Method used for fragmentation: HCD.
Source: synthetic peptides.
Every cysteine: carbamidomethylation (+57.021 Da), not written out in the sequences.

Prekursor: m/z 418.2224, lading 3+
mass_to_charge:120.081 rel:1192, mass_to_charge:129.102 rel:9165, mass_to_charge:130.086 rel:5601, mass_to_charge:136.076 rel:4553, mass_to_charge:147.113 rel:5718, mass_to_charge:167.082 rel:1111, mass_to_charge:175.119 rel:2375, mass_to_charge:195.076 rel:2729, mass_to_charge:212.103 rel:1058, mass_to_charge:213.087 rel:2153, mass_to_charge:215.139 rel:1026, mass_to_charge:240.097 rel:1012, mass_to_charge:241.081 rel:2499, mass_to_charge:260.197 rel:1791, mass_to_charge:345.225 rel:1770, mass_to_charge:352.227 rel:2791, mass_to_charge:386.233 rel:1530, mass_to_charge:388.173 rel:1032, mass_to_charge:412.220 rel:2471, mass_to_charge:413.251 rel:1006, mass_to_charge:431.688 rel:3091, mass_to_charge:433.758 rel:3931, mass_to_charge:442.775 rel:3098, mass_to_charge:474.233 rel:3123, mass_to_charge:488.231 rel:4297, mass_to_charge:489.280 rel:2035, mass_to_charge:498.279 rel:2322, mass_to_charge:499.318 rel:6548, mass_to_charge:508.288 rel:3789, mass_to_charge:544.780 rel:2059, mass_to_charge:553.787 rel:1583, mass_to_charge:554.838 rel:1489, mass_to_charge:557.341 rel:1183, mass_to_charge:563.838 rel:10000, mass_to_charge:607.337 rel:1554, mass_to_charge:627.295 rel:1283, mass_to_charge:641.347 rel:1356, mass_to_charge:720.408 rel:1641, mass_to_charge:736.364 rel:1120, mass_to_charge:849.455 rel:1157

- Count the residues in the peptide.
  The peptide has 10 residues.

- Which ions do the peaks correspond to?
  y1 147.113 | y2 260.197 | y6^2 352.227 | y7^2 433.758 | y8^2 498.279 | y1-H2O 129.102 | y1-NH3 130.086 | y8-H2O^2 489.280 | b2-H2O 240.097 | b2-NH3 241.081 | b6-H2O^2 388.173 | b7-H2O^2 431.688 | b8-H2O^2 488.231 | p-H2O^3 412.220 | imm(Y) 136.076

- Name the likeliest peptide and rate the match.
  QEEYSRSLLK
Conf.: 99%
Alternative assignments: none found